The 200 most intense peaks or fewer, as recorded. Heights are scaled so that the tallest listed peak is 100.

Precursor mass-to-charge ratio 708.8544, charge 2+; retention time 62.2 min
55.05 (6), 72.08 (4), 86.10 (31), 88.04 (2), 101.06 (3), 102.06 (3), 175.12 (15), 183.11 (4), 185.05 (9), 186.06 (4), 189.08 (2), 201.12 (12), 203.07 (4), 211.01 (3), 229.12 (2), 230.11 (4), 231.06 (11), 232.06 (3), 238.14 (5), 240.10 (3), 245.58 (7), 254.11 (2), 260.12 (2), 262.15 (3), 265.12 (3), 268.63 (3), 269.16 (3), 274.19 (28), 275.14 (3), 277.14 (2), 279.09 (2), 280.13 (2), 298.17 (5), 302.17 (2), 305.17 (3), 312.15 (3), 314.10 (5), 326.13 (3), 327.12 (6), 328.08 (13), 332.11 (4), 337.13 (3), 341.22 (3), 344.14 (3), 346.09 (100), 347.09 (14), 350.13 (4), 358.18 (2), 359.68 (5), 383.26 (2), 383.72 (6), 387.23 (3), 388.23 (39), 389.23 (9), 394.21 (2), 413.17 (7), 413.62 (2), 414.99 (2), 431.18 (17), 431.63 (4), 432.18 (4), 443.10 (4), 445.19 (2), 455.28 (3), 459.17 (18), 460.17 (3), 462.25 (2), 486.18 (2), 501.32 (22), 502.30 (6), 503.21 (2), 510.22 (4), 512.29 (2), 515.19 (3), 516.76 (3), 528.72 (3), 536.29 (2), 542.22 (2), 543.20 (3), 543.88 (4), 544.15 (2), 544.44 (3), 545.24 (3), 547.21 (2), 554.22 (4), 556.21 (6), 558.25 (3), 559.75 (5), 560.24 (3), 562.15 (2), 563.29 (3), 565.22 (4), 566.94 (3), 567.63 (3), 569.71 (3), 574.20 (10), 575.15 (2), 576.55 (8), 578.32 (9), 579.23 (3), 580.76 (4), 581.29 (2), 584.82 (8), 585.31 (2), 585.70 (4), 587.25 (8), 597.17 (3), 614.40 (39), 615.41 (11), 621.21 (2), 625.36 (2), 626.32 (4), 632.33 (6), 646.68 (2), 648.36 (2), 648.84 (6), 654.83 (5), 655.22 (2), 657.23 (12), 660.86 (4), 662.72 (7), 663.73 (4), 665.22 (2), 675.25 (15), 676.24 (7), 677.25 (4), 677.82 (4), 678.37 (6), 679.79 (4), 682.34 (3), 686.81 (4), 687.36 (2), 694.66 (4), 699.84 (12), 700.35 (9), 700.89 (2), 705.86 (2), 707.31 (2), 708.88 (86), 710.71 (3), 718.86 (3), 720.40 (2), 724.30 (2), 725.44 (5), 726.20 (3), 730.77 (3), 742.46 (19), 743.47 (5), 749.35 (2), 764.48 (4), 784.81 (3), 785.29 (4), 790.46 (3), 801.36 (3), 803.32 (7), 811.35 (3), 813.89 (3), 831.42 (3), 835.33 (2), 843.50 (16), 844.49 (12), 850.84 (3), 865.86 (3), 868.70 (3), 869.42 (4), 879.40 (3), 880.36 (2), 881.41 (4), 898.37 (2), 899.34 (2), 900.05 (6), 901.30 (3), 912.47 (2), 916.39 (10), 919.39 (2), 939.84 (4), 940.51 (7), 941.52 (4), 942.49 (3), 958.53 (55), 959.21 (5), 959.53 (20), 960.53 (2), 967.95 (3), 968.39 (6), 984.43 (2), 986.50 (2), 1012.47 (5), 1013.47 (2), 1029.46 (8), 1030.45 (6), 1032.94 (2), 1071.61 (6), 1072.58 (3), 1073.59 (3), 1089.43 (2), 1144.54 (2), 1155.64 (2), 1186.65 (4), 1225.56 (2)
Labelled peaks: 86.10: immonium L/I, 175.12: y1, 201.12: int DI-CO, 203.07: a2, 229.12: int DI, 231.06: b2, 232.06: b2 isotope, 274.19: y2, 328.08: b3-H2O, 341.22: int LIN, 346.09: b3, 347.09: b3 isotope, 388.23: y3, 389.23: y3 isotope, 459.17: b4, 501.32: y4, 574.20: b5, 584.82: y10-H2O^2, 585.31: y10-NH3^2, 614.40: y5, 657.23: b6-H2O, 675.25: b6, 699.84: p-H2O^2, 700.35: p-H2O^2 isotope, 742.46: y6, 785.29: b7-H2O, 803.32: b7, 843.50: y7, 898.37: b8-H2O, 916.39: b8, 958.53: y8, 959.53: y8 isotope, 960.53: y8 2nd isotope, 1029.46: b9, 1071.61: y9, 1186.65: y10, 1225.56: b11-NH3
Top hit: DDDIDTQLINVR
Confidence: confident, 99%
Competing matches: none
Mods: none; Molecular formula: C58H97N17O24; Calculated mass: 1415.6892 Da; Bond coverage: 10 of 11; Protein match: Adhesin (znuA, I3R775); Residues: 126-137; Taxon: Haloferax mediterranei

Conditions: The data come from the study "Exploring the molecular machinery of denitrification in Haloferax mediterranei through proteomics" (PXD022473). Species of origin: Haloferax mediterranei ATCC 33500. Experimental condition: strain: R-4 (ATCC 33500); material: membrane fraction (detergent micelles); genotype: wild type; treatment: anaerobic with 50 mM nitrate (denitrifying); time: 6 days anaerobic incubation; medium: 20% salt water with 0.5% yeast extract; extract: Triton X-100 solubilised membrane proteins; method: reversed-phase peptide LC, positive ESI QTOF, Auto MS/MS. Enzyme: trypsin. Fragmentation method: CID.